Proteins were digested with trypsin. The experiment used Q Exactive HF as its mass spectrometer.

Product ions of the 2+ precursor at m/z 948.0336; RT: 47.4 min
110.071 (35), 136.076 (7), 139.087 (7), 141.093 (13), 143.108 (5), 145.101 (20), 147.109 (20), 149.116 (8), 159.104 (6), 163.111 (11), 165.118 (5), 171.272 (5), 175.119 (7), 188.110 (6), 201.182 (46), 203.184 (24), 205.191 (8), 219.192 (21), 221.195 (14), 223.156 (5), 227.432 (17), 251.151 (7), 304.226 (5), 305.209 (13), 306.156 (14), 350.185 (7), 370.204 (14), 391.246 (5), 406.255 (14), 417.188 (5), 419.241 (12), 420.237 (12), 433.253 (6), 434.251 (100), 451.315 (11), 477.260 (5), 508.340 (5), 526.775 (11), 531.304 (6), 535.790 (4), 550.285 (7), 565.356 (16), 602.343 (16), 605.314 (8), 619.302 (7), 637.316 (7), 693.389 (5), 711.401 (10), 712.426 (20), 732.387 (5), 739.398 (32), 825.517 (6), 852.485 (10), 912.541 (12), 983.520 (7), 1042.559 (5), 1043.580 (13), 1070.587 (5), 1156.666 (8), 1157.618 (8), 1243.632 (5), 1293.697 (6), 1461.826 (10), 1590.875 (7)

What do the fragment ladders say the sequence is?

The 2+ precursor at m/z 948.0336 corresponds to a neutral mass of 1894.053 Da.

y ladder, starting at 19.018 for water plus a proton, read from the C-terminus:
y1 451.315: +432.297 = K(+304.21)
y2 508.340: +57.025 = G
y3 565.356: +57.016 = G
y4 712.426: +147.070 = F
y5 825.517: +113.091 = L/I
y6 912.541: +87.024 = S
y7 1043.580: +131.039 = M
y8 1156.666: +113.086 = L/I
y? 1461.826: +305.160 = a gap (residues unknown)
Last y ion to MH+: 433.23 = E with the terminal +304.21

b ions read from the N-terminal end; the starting point is a proton (1.007):
b1 434.251: +433.244 = E with the terminal +304.21
b2 531.304: +97.053 = P
b3 602.343: +71.039 = A
b4 739.398: +137.055 = H
b5 852.485: +113.087 = L/I
b6 983.520: +131.035 = M

The matched peptide reads [iTRAQ8plex]-EPAHLMSLFGGK[iTRAQ8plex] and has a calculated mass of 1894.060 Da. These steps cannot tell L from I.

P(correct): 99%
Fragment matches: H immonium at 110.071; HL-CO internal at 223.156; HL internal at 251.151; cleaved tag at 305.209; PAH internal at 306.156; a1 at 406.255; PAHL internal at 419.241; b1 at 434.251; y1 at 451.315; y2 at 508.340; b7-H2O^2+ at 526.775; b2 at 531.304; b7^2+ at 535.790; y3 at 565.356; b3 at 602.343; a4 at 711.401; y4 at 712.426; b4 at 739.398; y5 at 825.517; b5 at 852.485; y6 at 912.541; b6 at 983.520; y7 at 1043.580; y8 at 1156.666; y11 at 1461.826